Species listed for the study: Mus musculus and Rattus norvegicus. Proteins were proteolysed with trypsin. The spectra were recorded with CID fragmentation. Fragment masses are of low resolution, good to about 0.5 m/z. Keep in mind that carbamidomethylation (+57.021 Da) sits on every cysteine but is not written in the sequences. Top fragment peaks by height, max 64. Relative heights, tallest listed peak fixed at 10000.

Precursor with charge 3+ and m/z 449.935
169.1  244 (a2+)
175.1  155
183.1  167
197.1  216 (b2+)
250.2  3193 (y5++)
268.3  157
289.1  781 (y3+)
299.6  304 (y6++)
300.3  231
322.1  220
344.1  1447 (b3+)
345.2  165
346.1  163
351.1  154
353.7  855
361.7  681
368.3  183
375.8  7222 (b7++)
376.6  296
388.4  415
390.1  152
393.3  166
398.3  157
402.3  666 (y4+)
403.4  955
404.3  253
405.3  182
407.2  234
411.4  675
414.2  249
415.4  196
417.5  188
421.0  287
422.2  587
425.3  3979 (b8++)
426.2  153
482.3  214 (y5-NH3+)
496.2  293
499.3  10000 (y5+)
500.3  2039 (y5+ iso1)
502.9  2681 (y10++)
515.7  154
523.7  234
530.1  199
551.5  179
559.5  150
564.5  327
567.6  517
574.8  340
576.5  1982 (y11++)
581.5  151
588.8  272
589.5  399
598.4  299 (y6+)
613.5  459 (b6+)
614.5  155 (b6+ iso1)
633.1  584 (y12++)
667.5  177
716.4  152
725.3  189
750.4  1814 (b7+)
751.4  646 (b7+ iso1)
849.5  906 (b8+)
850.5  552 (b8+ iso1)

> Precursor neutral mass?
1346.783 Da, which is the difference m/z − 1.00728 multiplied by 3.

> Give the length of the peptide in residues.
Number of residues: 13.

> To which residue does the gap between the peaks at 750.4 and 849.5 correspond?
The gap is 99.1, which matches valine (V), residue mass 99.1.

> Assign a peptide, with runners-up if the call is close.
T[Dehydrated]LFIGVHVPLGGR
ID confidence: 90%
Next best: -

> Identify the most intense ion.
Identity of m/z 499.3: y5+ - the last 5 residues (PLGGR), charge 1+.

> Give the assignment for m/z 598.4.
The signal at m/z 598.4 corresponds to y6+, namely the last 6 residues (VPLGGR), charge 1+.